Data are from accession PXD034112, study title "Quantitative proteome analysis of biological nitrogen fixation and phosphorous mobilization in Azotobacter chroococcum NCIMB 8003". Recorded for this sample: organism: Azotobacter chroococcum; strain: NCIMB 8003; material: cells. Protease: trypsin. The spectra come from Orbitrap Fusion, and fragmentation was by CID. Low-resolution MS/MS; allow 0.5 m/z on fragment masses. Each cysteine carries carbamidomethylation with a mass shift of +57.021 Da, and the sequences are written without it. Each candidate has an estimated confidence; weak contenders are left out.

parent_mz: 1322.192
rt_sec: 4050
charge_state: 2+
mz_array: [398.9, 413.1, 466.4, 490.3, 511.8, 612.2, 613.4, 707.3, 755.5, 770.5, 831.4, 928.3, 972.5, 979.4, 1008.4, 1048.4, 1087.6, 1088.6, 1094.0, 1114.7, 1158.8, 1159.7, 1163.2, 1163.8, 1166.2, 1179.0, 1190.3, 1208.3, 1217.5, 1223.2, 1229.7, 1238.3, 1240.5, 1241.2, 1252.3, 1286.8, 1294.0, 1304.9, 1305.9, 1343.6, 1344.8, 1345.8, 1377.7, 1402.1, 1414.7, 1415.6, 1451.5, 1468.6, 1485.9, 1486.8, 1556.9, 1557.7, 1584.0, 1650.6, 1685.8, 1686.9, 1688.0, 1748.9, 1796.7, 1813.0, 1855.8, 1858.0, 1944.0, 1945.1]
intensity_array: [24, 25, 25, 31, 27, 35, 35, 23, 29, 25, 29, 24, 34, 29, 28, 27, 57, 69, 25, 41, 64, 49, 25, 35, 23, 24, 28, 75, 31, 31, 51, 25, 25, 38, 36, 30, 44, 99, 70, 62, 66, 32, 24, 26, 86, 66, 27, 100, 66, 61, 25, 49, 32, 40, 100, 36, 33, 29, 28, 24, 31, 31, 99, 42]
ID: QASEITASGIEAAANAAGQAAAQAASGKK - 0.99
Modified residues: none; Elemental formula: C108H183N35O42; Monoisotopic mass: 2642.3260 Da; Explained intensity: 33%; Bond coverage: 9 of 28; Neutral mass: 2642.369 Da; Order not shown by the fragments: Q1-S3, I5-A7, G9-I10, E11-A12, N15-A20, A21-A24, A25-K29
Matched peaks: [(490.3, "y5"), (612.2, "b6-H2O"), (770.5, "b8-H2O"), (831.4, "y9"), (972.5, "y22^2"), (1087.6, "y12 or b11"), (1114.7, "y25^2"), (1158.8, "y13 or b12"), (1179.0, "y26^2"), (1229.7, "y14 or b13"), (1343.6, "y15"), (1414.7, "y16 or b15"), (1485.9, "y17"), (1486.8, "y17 M+1"), (1556.9, "y18 or b17"), (1685.8, "y19"), (1686.9, "y19 M+1"), (1813.0, "b20"), (1855.8, "y21")]